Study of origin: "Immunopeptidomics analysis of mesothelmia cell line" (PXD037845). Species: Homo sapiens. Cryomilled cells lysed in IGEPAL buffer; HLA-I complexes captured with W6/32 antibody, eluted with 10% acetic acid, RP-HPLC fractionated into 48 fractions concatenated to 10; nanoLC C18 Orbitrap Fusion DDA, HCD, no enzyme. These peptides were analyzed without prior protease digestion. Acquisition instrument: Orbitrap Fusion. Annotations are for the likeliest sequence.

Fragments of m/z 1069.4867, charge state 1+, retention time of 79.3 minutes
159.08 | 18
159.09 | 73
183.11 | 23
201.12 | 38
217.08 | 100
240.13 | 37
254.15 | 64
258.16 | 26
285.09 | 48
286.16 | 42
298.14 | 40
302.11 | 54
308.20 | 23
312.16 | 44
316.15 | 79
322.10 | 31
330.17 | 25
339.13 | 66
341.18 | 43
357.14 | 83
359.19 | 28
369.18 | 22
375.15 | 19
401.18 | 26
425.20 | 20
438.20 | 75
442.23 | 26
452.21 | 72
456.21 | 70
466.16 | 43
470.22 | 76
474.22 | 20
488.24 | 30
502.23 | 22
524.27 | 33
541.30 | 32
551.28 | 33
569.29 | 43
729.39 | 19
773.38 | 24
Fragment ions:
159.08: b2 +GT
359.19: b4 +IS
488.24: b5 +E
773.38: b7 +VW
341.18: b4-18
470.22: b5-18
569.29: b6-18
159.09: W immonium
Top candidate: GTISEVWDY [99%]
Chemical formula: C49H68N10O17
Precursor error: +2.8 ppm
Share of listed intensity explained: 20%
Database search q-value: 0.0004